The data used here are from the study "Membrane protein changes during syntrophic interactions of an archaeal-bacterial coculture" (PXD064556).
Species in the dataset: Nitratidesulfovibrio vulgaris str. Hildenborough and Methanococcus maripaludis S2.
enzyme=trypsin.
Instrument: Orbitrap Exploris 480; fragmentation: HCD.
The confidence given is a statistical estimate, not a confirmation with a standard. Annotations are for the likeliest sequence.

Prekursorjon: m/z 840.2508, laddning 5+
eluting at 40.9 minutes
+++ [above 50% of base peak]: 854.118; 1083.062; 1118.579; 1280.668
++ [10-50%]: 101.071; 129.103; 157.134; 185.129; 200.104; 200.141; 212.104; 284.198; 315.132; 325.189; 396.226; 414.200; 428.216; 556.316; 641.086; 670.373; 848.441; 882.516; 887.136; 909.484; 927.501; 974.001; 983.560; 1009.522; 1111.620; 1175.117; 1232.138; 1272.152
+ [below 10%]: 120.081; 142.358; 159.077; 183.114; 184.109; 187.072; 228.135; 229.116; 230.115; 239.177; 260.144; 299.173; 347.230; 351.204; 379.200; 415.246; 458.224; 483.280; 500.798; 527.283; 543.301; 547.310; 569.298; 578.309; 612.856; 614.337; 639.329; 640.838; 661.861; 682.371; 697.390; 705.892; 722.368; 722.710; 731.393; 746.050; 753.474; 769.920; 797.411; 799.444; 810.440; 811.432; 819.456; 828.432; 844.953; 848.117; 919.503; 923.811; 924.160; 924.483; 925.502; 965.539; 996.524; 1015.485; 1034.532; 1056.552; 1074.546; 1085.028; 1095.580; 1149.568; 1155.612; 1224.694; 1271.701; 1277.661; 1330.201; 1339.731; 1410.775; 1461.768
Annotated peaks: 347.230 [y3 +SLK]; 919.503 [y8]; 1034.532 [y9 +D]; 1149.568 [y10 +D]; 1277.661 [y11 +K]; 639.329 [y11^2]; 1461.768 [y13 +AI]; 731.393 [y13^2]; 844.953 [y15^2 +NI]; 909.484 [y16^2 +E]; 974.001 [y17^2 +E]; 1009.522 [y18^2 +A]; 1083.062 [y19^2 +F]; 722.368 [y19^3]; 1118.579 [y20^2 +A]; 746.050 [y20^3]; 1175.117 [y21^2 +L]; 1232.138 [y22^2 +N]; 1280.668 [y23^2 +P]; 854.118 [y23^3]; 1330.201 [y24^2 +V]; 887.136 [y24^3]; 185.129 [b2 +AL]; 284.198 [b3 +V]; 415.246 [b4 +M]; 753.474 [b7 +KPI]; 882.516 [b8 +E]; 983.560 [b9 +T]; 1111.620 [b10 +Q]; 556.316 [b10^2]; 1224.694 [b11 +L]; 612.856 [b11^2]; 1339.731 [b12 +D]; 670.373 [b12^2]; 1410.775 [b13 +A]; 705.892 [b13^2]; 769.920 [b14^2 +Q]; 819.456 [b15^2 +V]; 129.103 [y1-18]; 1074.546 [y19-17^2]; 1272.152 [y23-17^2]; 965.539 [b9-18]; 483.280 [b9-18^2]; 547.310 [b10-18^2]; 661.861 [b12-17^2]; 810.440 [b15-18^2]; 157.134 [a2]; 159.077 [internal DA-28]; 184.109 [internal PN-28]; 187.072 [internal DA]; 200.104 [internal AQ]; 200.141 [internal QV-28]; 212.104 [internal PN]; 228.135 [internal QV]; 230.115 [internal TQ]; 260.144 [internal MK]; 299.173 [internal AQV]; 315.132 [internal DAQ]; 325.189 [internal QVP]; 396.226 [internal AQVP]; 414.200 [internal DAQV]; 428.216 [internal QLDA]; 458.224 [internal TQLD]; 569.298 [internal PIETQ]; 614.337 [internal PNLAFA]; 101.071 [imm(Q)]; 120.081 [imm(F)]
Proposed peptide: ALVMKPIETQLDAQVPNLAFAEENIAIKDDLMGRDSLK
Match confidence: confident, 99%
Could also be: none in contention
Precursor error: +7.5 ppm; Bond coverage: 26 of 37; Residues whose order the peaks leave open: A1-L2, K5-I7, N24-I25, A26-I27, L31-D35, S36-K38